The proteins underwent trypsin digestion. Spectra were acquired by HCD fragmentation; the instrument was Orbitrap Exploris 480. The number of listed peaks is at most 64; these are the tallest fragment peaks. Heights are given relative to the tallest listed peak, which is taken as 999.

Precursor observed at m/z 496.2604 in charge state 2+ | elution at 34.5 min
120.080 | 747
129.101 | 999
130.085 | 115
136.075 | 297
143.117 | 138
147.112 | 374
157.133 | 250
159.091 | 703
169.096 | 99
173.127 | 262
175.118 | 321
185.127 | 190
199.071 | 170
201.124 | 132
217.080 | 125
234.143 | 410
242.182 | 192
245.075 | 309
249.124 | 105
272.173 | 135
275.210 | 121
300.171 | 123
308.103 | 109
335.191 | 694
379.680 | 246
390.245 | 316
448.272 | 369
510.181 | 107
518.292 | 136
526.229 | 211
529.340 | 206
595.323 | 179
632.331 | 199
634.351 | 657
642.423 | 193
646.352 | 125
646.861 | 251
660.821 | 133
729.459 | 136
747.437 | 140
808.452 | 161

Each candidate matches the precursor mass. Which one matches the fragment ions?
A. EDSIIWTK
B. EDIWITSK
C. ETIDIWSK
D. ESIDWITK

Pick B, EDIWITSK.

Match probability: 0.99
Ions assigned: {"147.11": "y1+", "234.14": "y2+", "335.19": "y3+", "448.27": "y4+", "634.35": "y5+", "747.44": "y6+", "245.08": "b2+", "129.10": "y1-H2O+", "130.09": "y1-NH3+", "526.23": "b4-H2O+", "217.08": "a2+", "159.09": "imm W"}